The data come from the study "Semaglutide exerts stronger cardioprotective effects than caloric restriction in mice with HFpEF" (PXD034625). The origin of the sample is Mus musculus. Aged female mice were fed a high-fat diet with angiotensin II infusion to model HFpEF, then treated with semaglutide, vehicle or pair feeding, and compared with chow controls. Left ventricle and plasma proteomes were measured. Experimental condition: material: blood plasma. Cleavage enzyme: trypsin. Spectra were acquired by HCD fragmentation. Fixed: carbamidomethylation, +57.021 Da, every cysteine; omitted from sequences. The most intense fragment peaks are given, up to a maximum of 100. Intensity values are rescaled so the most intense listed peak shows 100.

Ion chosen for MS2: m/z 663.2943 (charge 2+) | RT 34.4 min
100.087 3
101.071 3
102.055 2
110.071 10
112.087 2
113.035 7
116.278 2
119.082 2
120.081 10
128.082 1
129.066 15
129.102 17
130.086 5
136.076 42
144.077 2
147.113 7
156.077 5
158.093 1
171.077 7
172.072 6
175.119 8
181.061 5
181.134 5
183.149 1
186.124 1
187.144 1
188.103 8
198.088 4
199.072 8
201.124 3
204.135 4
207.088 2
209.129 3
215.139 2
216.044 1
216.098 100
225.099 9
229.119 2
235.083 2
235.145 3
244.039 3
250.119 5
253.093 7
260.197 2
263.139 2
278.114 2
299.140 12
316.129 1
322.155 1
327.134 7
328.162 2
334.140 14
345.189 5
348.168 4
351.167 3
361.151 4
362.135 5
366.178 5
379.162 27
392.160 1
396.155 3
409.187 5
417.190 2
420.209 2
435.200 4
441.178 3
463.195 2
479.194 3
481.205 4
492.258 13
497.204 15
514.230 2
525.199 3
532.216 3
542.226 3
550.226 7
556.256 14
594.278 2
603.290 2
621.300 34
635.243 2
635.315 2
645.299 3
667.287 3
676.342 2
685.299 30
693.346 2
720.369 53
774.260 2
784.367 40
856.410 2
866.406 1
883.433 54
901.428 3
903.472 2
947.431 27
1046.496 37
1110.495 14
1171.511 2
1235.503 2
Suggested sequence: TNYYVEFSM(+15.99)R
How sure: secure, 99%
Lower-ranked matches: none
Theoretical neutral mass: 1324.5758 Da | Error: -1.3 ppm | Explained intensity: 72% | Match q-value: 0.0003 | Order not shown by the fragments: T1-N2
Annotated peaks:
- y1, 175.119
- y2, 322.155
- y3, 409.187
- y4, 556.256
- y5, 685.299
- y6, 784.367
- y7, 947.431
- y8, 1110.495
- b2, 216.098
- b3, 379.162
- b4, 542.226
- y1-NH3, 158.093
- y3-CH4SO, 345.189
- y3-NH3, 392.160
- y4-CH4SO, 492.258
- y5-CH4SO, 621.300
- y5-H2O, 667.287
- y6-CH4SO, 720.369
- y7-CH4SO, 883.433
- y8-CH4SO, 1046.496
- b2-H2O, 198.088
- b2-NH3, 199.072
- b3-H2O, 361.151
- b3-NH3, 362.135
- b4-NH3, 525.199
- a2, 188.103
- a3, 351.167
- a4, 514.230
- internal VE-CO, 201.124
- internal VE, 229.119
- internal YV-CO, 235.145
- internal NY-CO, 250.119
- internal YV, 263.139
- internal NY, 278.114
- internal YY-CO, 299.140
- internal YY, 327.134
- internal NYY, 441.178
- immonium E, 102.055
- immonium R-NH3, 112.087
- immonium F, 120.081
- immonium Y, 136.076